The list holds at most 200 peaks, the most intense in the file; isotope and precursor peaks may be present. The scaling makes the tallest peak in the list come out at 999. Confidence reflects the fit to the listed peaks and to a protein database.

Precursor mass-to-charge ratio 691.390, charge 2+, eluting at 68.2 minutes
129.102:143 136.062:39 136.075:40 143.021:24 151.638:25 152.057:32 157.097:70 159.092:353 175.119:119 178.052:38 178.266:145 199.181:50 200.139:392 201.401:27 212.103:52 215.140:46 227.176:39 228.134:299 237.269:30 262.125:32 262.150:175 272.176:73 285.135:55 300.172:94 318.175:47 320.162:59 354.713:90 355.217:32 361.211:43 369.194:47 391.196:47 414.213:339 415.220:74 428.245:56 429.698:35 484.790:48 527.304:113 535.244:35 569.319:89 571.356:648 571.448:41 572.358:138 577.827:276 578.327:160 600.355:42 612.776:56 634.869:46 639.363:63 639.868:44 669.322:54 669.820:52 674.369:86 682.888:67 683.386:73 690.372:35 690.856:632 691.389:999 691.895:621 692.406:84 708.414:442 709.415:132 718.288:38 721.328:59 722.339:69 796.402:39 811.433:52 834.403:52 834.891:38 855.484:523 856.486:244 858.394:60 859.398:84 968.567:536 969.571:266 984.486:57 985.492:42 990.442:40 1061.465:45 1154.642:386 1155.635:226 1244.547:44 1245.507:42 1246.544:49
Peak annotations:
- 175.119: y_1
- 262.150: y_2
- 571.356: y_5
- 708.414: y_6
- 354.713: y_6 2+
- 855.484: y_7
- 428.245: y_7 2+
- 968.567: y_8
- 484.790: y_8 2+
- 1154.642: y_9
- 577.827: y_9 2+
- 228.134: b_2
- 414.213: b_3
- 527.304: b_4
- 674.369: b_5
- 811.433: b_6
- 569.319: y_9-NH3 2+
- 200.139: a_2
- 691.389: precursor 2+
- 272.176: int LW-CO
- 285.135: int FH
- 300.172: int LW
- 159.092: immonium W
- 355.217: y_6 2+ M+1
- 415.220: b_3 M+1
- 572.358: y_5 M+1
- 578.327: y_9 2+ M+1
- 691.895: precursor 2+ M+1
- 709.415: y_6 M+1
- 856.486: y_7 M+1
- 969.571: y_8 M+1
Possible sequences:
1. NLWLFHPIVSR (0.99)
Elemental formula: C67H100N18O14 | Theoretical neutral mass: 1380.7666 Da | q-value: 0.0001 | Protein match: N-fatty-acyl-amino acid synthase/hydrolase PM20D1 (Pm20d1, Q8C165) | Order not fixed by the main ion series: N1-L2, P7-V9

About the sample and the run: Organism of origin: Mus musculus. Experimental condition: material: liver; time: adult; extract: 80S ribosome (monosome) proteins. Enzyme: trypsin. Acquired on Orbitrap Fusion Lumos with HCD.